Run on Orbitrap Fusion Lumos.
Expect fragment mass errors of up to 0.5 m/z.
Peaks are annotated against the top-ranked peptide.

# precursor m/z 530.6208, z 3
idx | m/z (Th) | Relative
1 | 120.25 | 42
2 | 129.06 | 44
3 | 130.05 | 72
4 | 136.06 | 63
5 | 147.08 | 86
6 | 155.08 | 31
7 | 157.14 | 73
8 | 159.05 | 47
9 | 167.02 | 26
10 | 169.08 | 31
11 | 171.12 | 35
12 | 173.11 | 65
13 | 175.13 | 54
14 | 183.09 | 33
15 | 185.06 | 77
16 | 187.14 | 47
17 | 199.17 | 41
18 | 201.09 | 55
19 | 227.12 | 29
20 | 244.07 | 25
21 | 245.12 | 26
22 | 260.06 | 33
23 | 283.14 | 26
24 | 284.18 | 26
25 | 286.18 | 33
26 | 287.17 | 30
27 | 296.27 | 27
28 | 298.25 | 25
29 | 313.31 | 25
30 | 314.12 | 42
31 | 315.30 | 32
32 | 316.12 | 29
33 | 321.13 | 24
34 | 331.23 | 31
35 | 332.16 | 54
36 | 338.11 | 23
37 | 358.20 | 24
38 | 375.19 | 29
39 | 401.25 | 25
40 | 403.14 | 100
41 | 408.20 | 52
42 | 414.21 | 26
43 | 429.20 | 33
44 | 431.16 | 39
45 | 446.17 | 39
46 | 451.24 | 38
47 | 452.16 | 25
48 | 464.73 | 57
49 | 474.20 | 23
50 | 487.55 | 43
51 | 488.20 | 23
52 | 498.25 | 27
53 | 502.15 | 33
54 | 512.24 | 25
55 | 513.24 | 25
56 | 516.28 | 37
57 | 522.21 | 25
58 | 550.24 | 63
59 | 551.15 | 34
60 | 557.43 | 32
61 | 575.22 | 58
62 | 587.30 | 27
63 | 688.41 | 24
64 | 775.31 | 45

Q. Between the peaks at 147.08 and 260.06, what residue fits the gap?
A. With a residue mass of 113.08, leucine or isoleucine (L/I) matches the gap of 112.98.

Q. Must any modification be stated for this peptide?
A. Yes, this peptide has oxidation on M5.

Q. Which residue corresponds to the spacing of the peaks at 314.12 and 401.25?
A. It works out to 87.13, which fits serine (S) (residue mass 87.03).

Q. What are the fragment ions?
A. 147.08 -> y1+ +K | 260.06 -> y2+ +L | 488.20 -> y4+ +DL | 587.30 -> y5+ +V | 408.20 -> y7++ +DI | 464.73 -> y8++ +L | 522.21 -> y9++ +N | 314.12 -> b3+ +ELA | 401.25 -> b4+ +S | 775.31 -> b7+ +M(ox)NL | 446.17 -> b8++ +D | 502.15 -> b9++ +I | 129.06 -> y1-H2O+ | 286.18 -> a3+

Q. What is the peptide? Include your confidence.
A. ELASM(ox)NLDIVDLLK (prob. 0.95)

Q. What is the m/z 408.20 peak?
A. You are looking at y7++ at m/z 408.20, which corresponds to the last 7 residues (DIVDLLK), charge 2+.

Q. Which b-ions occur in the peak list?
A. b3, b4, b7, b8 and b9.